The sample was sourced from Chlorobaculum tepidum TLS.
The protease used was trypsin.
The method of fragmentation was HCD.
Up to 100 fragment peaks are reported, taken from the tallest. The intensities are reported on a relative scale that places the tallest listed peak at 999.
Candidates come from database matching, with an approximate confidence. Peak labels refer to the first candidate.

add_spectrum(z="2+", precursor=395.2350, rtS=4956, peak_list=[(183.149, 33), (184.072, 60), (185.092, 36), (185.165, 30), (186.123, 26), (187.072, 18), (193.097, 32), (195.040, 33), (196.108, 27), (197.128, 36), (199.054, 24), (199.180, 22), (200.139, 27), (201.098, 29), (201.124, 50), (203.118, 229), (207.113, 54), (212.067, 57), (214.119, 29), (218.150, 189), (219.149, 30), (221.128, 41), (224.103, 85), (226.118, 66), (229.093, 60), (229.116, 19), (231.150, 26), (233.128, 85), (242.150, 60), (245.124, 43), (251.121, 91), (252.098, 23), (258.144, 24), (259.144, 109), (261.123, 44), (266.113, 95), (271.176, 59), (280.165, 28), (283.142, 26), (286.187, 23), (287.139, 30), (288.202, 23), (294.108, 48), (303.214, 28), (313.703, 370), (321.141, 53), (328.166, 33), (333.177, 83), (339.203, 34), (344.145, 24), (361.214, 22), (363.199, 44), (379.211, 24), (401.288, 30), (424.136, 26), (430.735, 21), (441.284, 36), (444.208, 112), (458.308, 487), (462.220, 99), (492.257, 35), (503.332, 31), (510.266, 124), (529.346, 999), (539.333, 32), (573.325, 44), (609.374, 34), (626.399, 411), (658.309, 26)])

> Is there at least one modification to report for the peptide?
None to report.

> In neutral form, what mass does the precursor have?
With 1.00728 as the proton mass, (m/z − 1.00728) × 2 = 788.455 Da.

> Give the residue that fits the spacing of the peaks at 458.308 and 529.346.
The peaks are 71.038 apart, matching alanine (A) with residue mass 71.037.

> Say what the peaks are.
288.202 y2 +LR, 401.288 y3 +L, 458.308 y4 +G, 529.346 y5 +A, 626.399 y6 +P, 313.703 y6²⁺, 261.123 b2 +YP, 271.176 y2-NH3, 441.284 y4-NH3, 609.374 y6-NH3, 233.128 a2, 226.118 int. PAG, 242.150 int. AGL, 339.203 int. PAGL

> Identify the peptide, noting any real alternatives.
YPAGLLR
Probability: 99%